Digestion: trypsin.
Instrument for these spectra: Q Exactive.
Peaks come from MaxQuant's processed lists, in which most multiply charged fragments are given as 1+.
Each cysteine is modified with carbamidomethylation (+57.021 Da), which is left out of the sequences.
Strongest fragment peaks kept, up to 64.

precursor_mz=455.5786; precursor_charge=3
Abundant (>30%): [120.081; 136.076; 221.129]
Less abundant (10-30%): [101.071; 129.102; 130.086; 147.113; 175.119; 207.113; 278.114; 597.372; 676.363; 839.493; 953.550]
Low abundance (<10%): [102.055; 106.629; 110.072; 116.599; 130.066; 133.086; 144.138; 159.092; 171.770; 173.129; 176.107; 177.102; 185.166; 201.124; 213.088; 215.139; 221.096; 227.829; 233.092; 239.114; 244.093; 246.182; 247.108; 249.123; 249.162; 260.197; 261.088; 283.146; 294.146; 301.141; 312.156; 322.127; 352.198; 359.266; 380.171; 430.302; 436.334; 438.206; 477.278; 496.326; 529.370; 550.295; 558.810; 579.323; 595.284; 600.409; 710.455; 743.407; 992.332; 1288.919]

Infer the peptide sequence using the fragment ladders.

The precursor m/z of 455.5786 at charge 3+ translates to a neutral mass of 1363.714 Da.

y fragments, read from the C-terminus, starting with one water and one proton (19.018):
y1 147.113: +128.095 = K
y2 246.182: +99.069 = V
y3 359.266: +113.084 = L/I
y4 496.326: +137.060 = H
y5 597.372: +101.046 = T
y6 710.455: +113.083 = L/I
y7 839.493: +129.038 = E
y8 953.550: +114.057 = N
Gap from the last y ion to MH+: 411.17 = a gap, not read here

Putting the steps together: <gap 411.17>NELTHLVK. This is not a full sequence. L = Leu or Ile.

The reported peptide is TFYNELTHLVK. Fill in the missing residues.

TFY weighs 411.179, for the gap of 411.17.
The peptide's calculated mass is 1363.714 Da.

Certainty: 99%
Peak annotations:
immonium E	102.055
immonium H	110.072
immonium F	120.081
y1-18	129.102
y1-17	130.086
immonium Y	136.076
y1	147.113
int LT	215.139
a2	221.129
int TH	239.114
int NE	244.093
y2	246.182
b2	249.123
int YN	278.114
int LTH	352.198
y3	359.266
y8^2	477.278
y4	496.326
y9-17^2	550.295
y9^2	558.810
y5	597.372
y6	710.455
y7	839.493
y8	953.550